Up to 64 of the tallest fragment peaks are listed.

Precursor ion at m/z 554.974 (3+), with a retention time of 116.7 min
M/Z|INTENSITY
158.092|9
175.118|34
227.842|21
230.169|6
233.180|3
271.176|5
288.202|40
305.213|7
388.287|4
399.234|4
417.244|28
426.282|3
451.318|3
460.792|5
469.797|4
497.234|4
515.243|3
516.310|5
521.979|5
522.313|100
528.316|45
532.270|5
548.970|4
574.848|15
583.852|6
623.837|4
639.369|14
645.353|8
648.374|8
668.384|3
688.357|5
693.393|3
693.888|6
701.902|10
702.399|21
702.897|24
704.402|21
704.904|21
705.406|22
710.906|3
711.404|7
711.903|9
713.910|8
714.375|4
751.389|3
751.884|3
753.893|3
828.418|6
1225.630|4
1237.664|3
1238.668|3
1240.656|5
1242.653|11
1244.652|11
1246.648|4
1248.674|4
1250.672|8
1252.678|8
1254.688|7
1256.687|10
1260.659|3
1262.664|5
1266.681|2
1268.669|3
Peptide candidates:
  [TMTpro]-K[TMTpro]NS[Phospho]LDELR (99%)
Modifications: a TMTpro tag on the N-terminus, a TMTpro tag on K1 and phosphorylation on S3
Matched intensity: 45%
Cleavages seen: 6 of 7
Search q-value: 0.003
Source protein: CD2-associated protein (CD2AP, Q9Y5K6)
Residues: 580-587
Measured neutral mass: 1661.900 Da
Residues the ladder does not order: K1-N2
Assigned peaks: 158.092 [y1-NH3], 175.118 [y1], 271.176 [y2-NH3], 288.202 [y2], 305.213 [whole tag], 399.234 [y3-H2O], 417.244 [y3], 426.282 [b2²⁺], 460.792 [b3-H3PO4²⁺], 515.243 [y4-NH3], 522.313 [p-H3PO4³⁺], 532.270 [y4], 548.970 [p-H2O³⁺], 574.848 [b5-H3PO4²⁺], 623.837 [b5²⁺], 639.369 [b6-H3PO4²⁺], 645.353 [y5], 688.357 [b6²⁺], 714.375 [y6-H3PO4], 828.418 [y7-H3PO4]

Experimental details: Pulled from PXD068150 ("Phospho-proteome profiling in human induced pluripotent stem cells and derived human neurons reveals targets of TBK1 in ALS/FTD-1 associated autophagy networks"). The sample was obtained from Homo sapiens. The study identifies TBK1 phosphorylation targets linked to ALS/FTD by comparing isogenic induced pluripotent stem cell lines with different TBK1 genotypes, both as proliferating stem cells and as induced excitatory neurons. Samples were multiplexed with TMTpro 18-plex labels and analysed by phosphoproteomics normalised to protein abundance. Conditions of this sample: method: TMTpro 18-plex, Orbitrap HCD MS2. Protease: trypsin. Dissociation method: HCD.